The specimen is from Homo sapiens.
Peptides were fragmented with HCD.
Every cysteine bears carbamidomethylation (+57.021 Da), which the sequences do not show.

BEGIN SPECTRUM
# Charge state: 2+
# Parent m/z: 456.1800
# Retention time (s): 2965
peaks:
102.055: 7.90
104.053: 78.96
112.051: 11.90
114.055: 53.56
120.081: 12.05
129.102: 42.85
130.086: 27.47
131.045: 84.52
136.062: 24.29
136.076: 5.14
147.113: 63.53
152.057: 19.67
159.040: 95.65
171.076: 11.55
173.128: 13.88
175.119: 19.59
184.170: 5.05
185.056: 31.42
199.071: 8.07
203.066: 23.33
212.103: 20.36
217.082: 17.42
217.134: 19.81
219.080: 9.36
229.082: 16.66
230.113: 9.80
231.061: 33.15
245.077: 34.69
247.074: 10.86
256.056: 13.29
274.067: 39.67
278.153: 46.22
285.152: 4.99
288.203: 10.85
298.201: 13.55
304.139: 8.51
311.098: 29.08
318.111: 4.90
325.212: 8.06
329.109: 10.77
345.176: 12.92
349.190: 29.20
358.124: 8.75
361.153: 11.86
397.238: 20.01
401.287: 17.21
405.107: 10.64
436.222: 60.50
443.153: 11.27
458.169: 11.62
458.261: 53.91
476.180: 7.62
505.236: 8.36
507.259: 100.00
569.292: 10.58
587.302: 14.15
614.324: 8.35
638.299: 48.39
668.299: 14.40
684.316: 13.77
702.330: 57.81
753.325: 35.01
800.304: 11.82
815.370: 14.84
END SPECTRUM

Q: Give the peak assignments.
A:
m/z 147.113: y1 +K
m/z 278.153: y2 +M
m/z 349.190: y3 +A
m/z 436.222: y4 +S
m/z 507.259: y5 +A
m/z 638.299: y6 +M
m/z 753.325: y7 +D
m/z 159.040: b1 +(+43.01)-D
m/z 274.067: b2 +D
m/z 405.107: b3 +M
m/z 129.102: y1-H2O
m/z 130.086: y1-NH3
m/z 256.056: b2-H2O
m/z 131.045: a1
m/z 212.103: ASA-H2O internal
m/z 219.080: DM-CO internal
m/z 230.113: ASA internal
m/z 247.074: DM internal
m/z 318.111: DMA internal
m/z 361.153: MASA internal
m/z 104.053: imm M

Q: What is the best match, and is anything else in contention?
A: (+43.01)-DDMASAMK (90%)

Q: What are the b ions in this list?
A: b1, b2 and b3.

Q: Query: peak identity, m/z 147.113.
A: At m/z 147.113: y1, corresponding to the last residue (K), charge 1+.